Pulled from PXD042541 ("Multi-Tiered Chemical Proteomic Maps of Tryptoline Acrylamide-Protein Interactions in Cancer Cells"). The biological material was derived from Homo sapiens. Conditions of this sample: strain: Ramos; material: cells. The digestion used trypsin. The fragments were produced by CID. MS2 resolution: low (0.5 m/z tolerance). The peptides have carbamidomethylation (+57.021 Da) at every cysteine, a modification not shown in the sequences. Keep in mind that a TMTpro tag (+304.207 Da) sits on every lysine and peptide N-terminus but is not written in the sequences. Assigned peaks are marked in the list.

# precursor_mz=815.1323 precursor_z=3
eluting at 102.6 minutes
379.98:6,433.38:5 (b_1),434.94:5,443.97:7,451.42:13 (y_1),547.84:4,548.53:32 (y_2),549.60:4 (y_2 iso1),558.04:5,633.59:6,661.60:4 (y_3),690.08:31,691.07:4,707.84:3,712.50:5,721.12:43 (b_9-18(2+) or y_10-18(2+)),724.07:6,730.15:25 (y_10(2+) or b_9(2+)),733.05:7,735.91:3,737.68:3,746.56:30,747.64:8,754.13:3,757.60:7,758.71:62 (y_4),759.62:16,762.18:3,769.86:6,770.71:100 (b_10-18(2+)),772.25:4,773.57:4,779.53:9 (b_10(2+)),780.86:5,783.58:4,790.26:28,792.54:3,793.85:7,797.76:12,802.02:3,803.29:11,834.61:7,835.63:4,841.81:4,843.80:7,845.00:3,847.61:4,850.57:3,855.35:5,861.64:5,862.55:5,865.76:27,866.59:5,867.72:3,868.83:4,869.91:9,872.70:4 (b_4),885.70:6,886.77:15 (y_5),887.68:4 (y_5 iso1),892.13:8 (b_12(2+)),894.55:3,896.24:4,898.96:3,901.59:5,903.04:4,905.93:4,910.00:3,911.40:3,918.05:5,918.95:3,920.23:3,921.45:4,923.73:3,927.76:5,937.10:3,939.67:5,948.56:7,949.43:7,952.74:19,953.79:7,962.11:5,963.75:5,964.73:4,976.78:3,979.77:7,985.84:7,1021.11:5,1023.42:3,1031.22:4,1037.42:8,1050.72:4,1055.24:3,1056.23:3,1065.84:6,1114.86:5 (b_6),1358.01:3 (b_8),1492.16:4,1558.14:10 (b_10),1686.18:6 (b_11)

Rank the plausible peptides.
QYYLLEDQTVQPLPK
How sure: very high

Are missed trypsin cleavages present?
The peptide contains none.

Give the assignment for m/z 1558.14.
For m/z 1558.14, the assignment is b_10: the first 10 residues (QYYLLEDQTV), charge 1+.